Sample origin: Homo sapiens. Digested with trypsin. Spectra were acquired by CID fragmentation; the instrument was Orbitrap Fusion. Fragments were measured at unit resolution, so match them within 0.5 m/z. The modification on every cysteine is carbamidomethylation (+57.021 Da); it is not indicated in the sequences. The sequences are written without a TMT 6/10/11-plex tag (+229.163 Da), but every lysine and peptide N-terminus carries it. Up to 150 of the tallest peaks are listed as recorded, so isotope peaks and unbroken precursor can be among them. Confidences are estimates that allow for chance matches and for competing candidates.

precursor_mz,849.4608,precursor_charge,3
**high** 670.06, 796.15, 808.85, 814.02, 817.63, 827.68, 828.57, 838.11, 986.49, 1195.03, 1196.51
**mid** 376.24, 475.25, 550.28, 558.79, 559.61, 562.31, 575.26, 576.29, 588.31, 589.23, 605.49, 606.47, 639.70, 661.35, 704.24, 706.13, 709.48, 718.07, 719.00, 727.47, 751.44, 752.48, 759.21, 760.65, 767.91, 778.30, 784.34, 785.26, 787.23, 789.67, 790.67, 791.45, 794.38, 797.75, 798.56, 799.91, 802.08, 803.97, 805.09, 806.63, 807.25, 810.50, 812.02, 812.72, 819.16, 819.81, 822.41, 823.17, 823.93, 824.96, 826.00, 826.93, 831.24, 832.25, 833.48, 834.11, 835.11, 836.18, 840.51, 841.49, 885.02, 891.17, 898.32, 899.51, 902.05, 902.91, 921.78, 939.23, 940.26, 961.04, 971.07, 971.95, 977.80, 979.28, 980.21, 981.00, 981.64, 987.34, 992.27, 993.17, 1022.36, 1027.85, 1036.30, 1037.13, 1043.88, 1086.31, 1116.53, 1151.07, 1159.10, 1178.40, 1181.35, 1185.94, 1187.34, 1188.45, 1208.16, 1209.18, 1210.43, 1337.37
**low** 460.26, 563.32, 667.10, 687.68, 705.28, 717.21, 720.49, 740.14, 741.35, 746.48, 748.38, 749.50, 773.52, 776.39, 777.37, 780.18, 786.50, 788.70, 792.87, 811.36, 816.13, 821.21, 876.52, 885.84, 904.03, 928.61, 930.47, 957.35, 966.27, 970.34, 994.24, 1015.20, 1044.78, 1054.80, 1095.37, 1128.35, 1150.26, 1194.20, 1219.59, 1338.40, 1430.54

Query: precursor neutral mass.
First m/z − 1.00728, then × 3: 2545.361 Da.

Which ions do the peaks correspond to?
y1 = 376.24, y2 = 475.25, y3 = 588.31, y4 = 751.44, y7++ = 670.06, y8++ = 727.47, y9++ = 784.34, y12++ = 986.49, b2 = 460.26, b3 = 575.26, b4 = 704.24, b5 = 832.25, b11++ = 898.32, b12++ = 980.21, b13++ = 1036.30, b14++ = 1086.31, b3 isotope = 576.29

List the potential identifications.
TEDEQFNDEKTYLVK
P(correct): 0.99